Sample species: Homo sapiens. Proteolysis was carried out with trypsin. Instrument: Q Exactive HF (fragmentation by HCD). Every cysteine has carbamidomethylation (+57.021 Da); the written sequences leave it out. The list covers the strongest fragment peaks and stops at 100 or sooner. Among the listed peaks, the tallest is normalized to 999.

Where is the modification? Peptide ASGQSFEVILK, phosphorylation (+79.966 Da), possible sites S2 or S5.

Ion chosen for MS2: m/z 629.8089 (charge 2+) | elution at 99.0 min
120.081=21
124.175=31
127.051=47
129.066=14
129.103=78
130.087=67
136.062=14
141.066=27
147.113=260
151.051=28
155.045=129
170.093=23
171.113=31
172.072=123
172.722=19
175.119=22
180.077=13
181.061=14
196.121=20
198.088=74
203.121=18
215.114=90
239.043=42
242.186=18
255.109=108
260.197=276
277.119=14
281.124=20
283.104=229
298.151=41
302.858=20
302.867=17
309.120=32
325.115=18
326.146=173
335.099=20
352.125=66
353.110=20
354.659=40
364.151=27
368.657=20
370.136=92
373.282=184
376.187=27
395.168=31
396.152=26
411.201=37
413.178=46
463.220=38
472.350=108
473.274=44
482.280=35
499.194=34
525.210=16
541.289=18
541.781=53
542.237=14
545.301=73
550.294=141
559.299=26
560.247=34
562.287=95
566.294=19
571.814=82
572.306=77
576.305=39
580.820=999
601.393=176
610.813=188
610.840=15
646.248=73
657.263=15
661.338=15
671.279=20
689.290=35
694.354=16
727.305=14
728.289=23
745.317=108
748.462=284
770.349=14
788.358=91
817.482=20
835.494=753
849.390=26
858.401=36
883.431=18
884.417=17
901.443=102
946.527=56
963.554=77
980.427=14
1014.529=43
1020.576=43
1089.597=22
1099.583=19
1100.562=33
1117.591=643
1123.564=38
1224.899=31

ion(s): y7+ at 835.494, y8+ at 963.554 and y9+ at 1020.576 | fits: S2 | does not fit: S5. Answer: S2 (AS(ph)GQSFEVILK).

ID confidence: confident
Assigned peaks: 120.081 [imm. F]; 129.103 [y1-H2O+]; 130.087 [y1-NH3+]; 141.066 [b2-H3PO4+]; 147.113 [y1+]; 198.088 [b3-H3PO4+]; 239.043 [b2+]; 242.186 [y2-H2O+]; 260.197 [y2+]; 277.119 [internal FE]; 326.146 [b4-H3PO4+]; 364.151 [internal SFE]; 373.282 [y3+]; 376.187 [internal FEV]; 413.178 [b5-H3PO4+]; 463.220 [internal SFEV]; 472.350 [y4+]; 473.274 [y8-H2O++]; 482.280 [y8++]; 545.301 [y10-H3PO4++]; 560.247 [b6-H3PO4+]; 580.820 [parent-H3PO4++]; 601.393 [y5+]; 689.290 [b7-H3PO4+]; 748.462 [y6+]; 788.358 [b8-H3PO4+]; 817.482 [y7-H2O+]; 835.494 [y7+]; 901.443 [b9-H3PO4+]; 946.527 [y8-NH3+]; 963.554 [y8+]; 1014.529 [b10-H3PO4+]; 1020.576 [y9+]; 1089.597 [y10-H3PO4+]